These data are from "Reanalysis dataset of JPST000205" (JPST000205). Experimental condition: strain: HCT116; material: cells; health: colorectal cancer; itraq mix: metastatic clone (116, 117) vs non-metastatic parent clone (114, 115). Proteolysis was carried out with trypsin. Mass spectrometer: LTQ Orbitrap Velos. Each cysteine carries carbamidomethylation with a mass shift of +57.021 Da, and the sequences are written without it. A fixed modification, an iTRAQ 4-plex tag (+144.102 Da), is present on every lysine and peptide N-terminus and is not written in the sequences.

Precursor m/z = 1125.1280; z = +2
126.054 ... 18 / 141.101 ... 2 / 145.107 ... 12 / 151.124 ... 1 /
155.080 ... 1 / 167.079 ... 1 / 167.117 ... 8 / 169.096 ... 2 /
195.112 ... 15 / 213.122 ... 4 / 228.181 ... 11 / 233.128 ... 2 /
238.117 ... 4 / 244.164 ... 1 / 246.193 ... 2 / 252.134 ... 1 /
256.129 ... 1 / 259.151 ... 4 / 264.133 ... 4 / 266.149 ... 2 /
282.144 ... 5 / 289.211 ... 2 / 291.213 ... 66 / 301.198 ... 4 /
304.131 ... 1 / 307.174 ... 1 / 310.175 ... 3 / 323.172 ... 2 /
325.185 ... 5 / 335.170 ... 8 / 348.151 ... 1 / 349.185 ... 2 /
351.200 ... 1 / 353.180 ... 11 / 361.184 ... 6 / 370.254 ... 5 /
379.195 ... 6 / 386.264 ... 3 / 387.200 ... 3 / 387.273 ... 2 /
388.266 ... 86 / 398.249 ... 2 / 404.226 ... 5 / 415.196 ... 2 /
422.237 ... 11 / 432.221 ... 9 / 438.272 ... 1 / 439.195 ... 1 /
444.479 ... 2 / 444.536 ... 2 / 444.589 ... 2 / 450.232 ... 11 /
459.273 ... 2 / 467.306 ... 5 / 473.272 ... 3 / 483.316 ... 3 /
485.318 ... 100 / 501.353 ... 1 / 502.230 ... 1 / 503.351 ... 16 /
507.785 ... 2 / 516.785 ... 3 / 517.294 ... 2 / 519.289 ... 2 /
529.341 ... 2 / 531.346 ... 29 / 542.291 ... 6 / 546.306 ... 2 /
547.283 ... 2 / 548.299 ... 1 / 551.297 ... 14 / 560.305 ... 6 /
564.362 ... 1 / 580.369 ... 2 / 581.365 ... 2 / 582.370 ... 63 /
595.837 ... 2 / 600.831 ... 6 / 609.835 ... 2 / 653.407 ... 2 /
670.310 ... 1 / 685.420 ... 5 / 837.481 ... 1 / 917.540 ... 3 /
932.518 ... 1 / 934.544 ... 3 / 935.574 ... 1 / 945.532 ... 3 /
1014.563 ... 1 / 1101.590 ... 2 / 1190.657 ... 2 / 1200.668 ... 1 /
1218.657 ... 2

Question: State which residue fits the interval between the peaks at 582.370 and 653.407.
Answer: The gap comes to 71.037. The residue that fits is alanine (A), residue mass 71.037.

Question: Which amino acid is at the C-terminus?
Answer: K (lysine).

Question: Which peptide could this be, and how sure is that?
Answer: NKPGPYSSVPPPSAPPPK - 0.99

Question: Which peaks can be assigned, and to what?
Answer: y3 485.318, y2 388.266, y1 291.213, y4 582.370, b2 531.346, a2 503.351, int PP 195.112, cleaved tag 145.107, int PPSA 353.180, int PPPSA 450.232, int PP-CO 167.117, b9-H2O++ 600.831, int PPPS 379.195, int PPS 282.144, b4 685.420, y2-H2O 370.254, y3-H2O 467.306, int PSA-H2O 238.117, int PPS-H2O 264.133, b1 259.151, a6 917.540, y8 934.544, b6 945.532, b9 1218.657, int PPPSAP 547.283, int APP 266.149, y5 653.407, b8-H2O 1101.590, y9-NH3++ 507.785, a9 1190.657, b9++ 609.835, int AP-CO 141.101, int AP 169.096, int PGPY 415.196, y4-H2O 564.362, int PSA 256.129, int PYS 348.151, int PGP 252.134, b7-H2O 1014.563, int PGPYS 502.230, int PG 155.080

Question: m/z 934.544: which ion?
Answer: The annotation at m/z 934.544 is y8, which stands for the last 8 residues (PPSAPPPK), charge 1+.

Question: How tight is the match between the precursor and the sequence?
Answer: The calculated m/z is 1125.1363, so the error is -7.4 ppm.